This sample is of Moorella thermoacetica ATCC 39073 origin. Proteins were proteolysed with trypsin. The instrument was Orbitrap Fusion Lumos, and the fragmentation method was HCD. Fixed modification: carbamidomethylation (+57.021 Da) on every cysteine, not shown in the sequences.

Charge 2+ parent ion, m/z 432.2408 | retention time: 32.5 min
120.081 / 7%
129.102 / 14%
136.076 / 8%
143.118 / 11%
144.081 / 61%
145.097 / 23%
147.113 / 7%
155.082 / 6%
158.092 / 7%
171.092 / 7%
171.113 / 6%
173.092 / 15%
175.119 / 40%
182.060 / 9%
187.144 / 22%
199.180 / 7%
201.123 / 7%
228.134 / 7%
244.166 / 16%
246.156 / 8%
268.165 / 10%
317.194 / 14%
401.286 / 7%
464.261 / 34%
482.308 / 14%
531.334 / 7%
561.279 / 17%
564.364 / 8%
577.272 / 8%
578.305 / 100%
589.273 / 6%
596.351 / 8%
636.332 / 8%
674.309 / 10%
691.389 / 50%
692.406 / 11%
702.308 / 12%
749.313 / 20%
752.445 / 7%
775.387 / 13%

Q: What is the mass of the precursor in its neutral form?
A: 862.467 Da, i.e. (m/z − 1.00728) × 2.

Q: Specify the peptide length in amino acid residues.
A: Length: 8 residues.

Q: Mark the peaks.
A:
ion	m/z
y1	175.119
y2	246.156
y3	317.194
y4	464.261
y5	578.305
y6	691.389
b2	173.092
y1-NH3	158.092
y5-NH3	561.279
b2-H2O	155.082
b3-H2O	268.165
a2	145.097
internal-IN	228.134
imm F	120.081

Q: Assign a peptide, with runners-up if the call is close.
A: ATINFAAR (99%)

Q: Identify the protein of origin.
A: Heavy metal-(Cd/Co/Hg/Pb/Zn)-translocating P-type ATPase (Moth_2203, Q2RGE7), residues 30 to 37; number of other genes with the same peptide: 1.

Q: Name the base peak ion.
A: m/z 578.305 is identified as y5, representing the last 5 residues (NFAAR), charge 1+.

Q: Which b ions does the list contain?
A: b2.